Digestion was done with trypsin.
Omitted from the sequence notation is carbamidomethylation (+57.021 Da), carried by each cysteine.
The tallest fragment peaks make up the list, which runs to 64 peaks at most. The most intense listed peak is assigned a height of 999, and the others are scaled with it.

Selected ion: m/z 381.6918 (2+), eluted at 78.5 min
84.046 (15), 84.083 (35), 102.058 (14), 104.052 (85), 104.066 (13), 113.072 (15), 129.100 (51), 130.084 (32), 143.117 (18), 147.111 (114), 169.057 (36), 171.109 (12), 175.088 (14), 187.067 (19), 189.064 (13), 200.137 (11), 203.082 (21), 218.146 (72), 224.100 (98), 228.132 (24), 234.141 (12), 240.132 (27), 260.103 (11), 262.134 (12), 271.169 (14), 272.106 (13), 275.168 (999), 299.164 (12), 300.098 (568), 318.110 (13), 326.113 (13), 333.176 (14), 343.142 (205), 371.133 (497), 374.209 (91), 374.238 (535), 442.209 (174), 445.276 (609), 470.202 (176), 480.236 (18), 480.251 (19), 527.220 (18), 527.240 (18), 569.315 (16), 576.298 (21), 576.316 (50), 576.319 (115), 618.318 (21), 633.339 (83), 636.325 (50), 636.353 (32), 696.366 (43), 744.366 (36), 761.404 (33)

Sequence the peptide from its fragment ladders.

The precursor has m/z 381.6918 and charge 2+, which gives a neutral mass of 761.369 Da.

y-ion ladder, read starting at the C-terminus, from H2O plus a proton (19.018):
y1 147.111: +128.093 = K
y2 218.146: +71.035 = A
y3 275.168: +57.022 = G
y4 374.238: +99.070 = V
y5 445.276: +71.038 = A
y6 576.316: +131.040 = M
y7 633.339: +57.023 = G
From the final y ion to the full peptide (MH+): 129.04 = E

b series read N-terminus first; origin at a proton (1.007):
b 187.067: +186.060 = a mass that would fit W, or A + D, or E + G
b 318.110: +131.043 = M

Match = EGMAVGAK, mass (calc.) = 761.374 Da.

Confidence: confident
Fragment assignments: 147.11 [y1+ +K], 218.15 [y2+ +A], 275.17 [y3+ +G], 374.24 [y4+ +V], 445.28 [y5+ +A], 576.32 [y6+ +M], 633.34 [y7+ +G], 187.07 [b2+ +EG], 318.11 [b3+ +M], 130.08 [y1-NH3+], 200.14 [y2-H2O+], 169.06 [b2-H2O+], 300.10 [b3-H2O+], 371.13 [b4-H2O+], 470.20 [b5-H2O+], 527.22 [b6-H2O+], 175.09 [internal-MA-CO], 203.08 [internal-MA], 228.13 [internal-AVG], 260.10 [internal-GMA], 104.05 [imm M]